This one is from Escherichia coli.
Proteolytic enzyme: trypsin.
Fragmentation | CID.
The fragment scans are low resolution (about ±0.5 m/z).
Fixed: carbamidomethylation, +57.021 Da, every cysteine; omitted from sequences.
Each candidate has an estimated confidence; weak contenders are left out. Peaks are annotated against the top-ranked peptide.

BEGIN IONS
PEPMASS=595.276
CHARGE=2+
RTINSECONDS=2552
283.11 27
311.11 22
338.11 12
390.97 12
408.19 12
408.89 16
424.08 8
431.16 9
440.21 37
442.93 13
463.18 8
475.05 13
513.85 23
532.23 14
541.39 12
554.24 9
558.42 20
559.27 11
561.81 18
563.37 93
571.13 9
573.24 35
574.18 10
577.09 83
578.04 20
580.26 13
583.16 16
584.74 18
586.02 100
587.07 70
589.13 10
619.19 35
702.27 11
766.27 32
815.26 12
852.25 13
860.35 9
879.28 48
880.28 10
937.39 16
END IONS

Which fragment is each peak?
338.11 y2 | 475.05 y3 | 532.23 y4 | 619.19 y5 | 766.27 y6 | 879.28 y7 | 440.21 y7++ | 513.85 y8++ | 311.11 b2 | 424.08 b3 | 571.13 b4 | 852.25 b7 | 283.11 a2 | 586.02 p-H2O++ | 880.28 y7 13C

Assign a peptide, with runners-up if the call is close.
1. YFLM(+15.99)SGHYR 99%

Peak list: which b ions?
b2, b3, b4 and b7.

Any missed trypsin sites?
No site was missed.

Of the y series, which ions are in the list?
y2, y3, y4, y5, y6, y7 and y8.

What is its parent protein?
Cysteine--tRNA ligase (cysS, Q8XCT9), residues 291 to 299.